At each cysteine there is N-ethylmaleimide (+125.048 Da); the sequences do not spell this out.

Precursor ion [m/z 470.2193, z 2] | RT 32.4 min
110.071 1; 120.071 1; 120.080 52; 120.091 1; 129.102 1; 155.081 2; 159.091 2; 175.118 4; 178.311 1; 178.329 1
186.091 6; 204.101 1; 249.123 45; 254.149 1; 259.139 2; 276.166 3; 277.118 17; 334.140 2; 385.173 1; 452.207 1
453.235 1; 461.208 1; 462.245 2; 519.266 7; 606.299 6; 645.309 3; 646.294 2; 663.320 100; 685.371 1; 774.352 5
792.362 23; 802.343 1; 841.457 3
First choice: FEGSGWTR - 99%
Modifications: none
Share of listed intensity explained: 91%
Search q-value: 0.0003
Protein match: DNA mismatch repair protein MSH2 (FGENESH: predicted gene_10.56, A0A0K3CK95)
Residues the ladder does not order: none
Assigned peaks:
110.071 1 = n/a; 120.071 1 = n/a; 120.080 52 = Imm-F; 120.091 1 = n/a; 129.102 1 = n/a; 155.081 2 = n/a; 159.091 2 = Imm-W; 175.118 4 = y1; 178.311 1 = n/a; 178.329 1 = n/a
186.091 6 = n/a; 204.101 1 = n/a; 249.123 45 = a2; 254.149 1 = n/a; 259.139 2 = y2-17; 276.166 3 = y2; 277.118 17 = b2; 334.140 2 = b3; 385.173 1 = n/a; 452.207 1 = n/a
453.235 1 = n/a; 461.208 1 = precursor-18^2; 462.245 2 = y3; 519.266 7 = y4; 606.299 6 = y5; 645.309 3 = y6-18; 646.294 2 = y6-17; 663.320 100 = y6; 685.371 1 = n/a; 774.352 5 = y7-18
792.362 23 = y7; 802.343 1 = n/a; 841.457 3 = n/a

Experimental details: Species listed for the study: Yarrowia lipolytica and Rhodotorula toruloides. Sample details: strain: IFO0880; material: cells; method: label-free data-dependent acquisition, Orbitrap Fusion Lumos. Protein digestion was performed with trypsin. The peptide ions were fragmented by HCD.